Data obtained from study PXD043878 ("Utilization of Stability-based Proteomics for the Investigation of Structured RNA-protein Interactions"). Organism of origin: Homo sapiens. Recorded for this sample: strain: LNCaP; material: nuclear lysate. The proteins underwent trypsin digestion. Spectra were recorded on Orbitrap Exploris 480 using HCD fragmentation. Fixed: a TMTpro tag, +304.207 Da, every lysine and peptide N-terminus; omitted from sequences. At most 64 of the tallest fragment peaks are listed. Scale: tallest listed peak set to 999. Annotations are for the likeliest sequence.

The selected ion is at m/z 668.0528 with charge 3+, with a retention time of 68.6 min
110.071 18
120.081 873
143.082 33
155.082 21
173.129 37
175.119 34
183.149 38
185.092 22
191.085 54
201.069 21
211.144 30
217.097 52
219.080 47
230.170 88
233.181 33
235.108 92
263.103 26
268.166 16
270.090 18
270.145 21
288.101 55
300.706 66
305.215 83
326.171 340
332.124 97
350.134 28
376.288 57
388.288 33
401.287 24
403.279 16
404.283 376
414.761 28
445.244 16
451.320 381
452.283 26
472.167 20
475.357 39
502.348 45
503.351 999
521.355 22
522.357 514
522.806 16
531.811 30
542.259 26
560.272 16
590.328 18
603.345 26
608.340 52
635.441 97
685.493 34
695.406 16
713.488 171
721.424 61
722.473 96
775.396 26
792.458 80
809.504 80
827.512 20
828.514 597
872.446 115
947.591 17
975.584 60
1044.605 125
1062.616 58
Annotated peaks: {"y1": 451.320, "y2": 522.357, "y3": 635.441, "y4": 722.473, "y5": 809.504, "b1": 404.283, "b2": 503.351, "b4": 713.488, "b5": 828.514, "b6": 975.584, "b7": 1062.616, "b7-H2O": 1044.605, "a1": 376.288, "a2": 475.357, "a4": 685.493, "a6": 947.591, "int PL-CO": 183.149, "int SM-CO": 191.085, "int SM-H2O": 201.069, "int PL": 211.144, "int FS-H2O": 217.097, "int SM": 219.080, "int FS": 235.108, "int DF": 263.103, "int PLD": 326.171, "int DFS-H2O": 332.124, "int DFS": 350.134, "int PLDFS": 560.272, "Imm-F": 120.081, "whole tag": 305.215}
Top hit: VVPLDFSMSSLAK 99%
Molecular formula: C79[13C]14H154N16[15N]4O25S; Calculated monoisotopic mass: 2001.1466 Da; Precursor error: -5.0 ppm; Matched intensity: 82%; Cleavages seen: 11 of 12; Taxon: Homo sapiens